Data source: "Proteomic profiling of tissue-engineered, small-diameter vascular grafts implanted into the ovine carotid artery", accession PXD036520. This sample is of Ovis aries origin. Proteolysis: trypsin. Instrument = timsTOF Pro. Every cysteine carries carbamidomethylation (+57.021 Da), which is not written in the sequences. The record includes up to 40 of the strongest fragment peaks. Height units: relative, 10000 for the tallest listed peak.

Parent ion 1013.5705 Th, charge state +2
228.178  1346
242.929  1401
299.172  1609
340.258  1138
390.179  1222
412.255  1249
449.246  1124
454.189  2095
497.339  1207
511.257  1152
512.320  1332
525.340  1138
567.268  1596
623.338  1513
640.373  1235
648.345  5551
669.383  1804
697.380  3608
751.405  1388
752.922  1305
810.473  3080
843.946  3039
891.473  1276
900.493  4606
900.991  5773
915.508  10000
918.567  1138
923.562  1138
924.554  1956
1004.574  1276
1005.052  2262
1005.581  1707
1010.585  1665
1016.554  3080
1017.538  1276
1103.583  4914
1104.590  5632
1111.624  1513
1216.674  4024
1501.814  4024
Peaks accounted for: 648.345 (y5), 915.508 (y8 +PAV), 1016.554 (y9 +T), 1103.583 (y10 +S), 1216.674 (y11 +L), 1501.814 (y14 +N(+0.98)GI), 751.405 (y14²⁺), 843.946 (y16²⁺ +GQ), 900.493 (y17²⁺ +I), 340.258 (b3 +LII), 525.340 (b5 +GQ), 640.373 (b6 +N(+0.98)), 697.380 (b7 +G), 810.473 (b8 +I), 923.562 (b9 +L), 1010.585 (b10 +S), 1111.624 (b11 +T), 891.473 (y17-H2O²⁺), 623.338 (b6-NH3), 1004.574 (precursor-H2O²⁺), 1005.052 (precursor-NH3²⁺), 299.172 (internal-IGQ), 412.255 (internal-IIGQ), 900.991 (y17²⁺+i), 1104.590 (y10+i)
Sequence: LIIGQN(+0.98)GILSTPAVSCIIR
Probability: 99%
Mods: deamidation on N6
Formula: C89H156N24O27S
Error: -1.4 ppm
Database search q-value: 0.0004
Measured neutral mass: 2025.126 Da
Stretches of unproven order: G4-Q5, P12-V14, S15-R19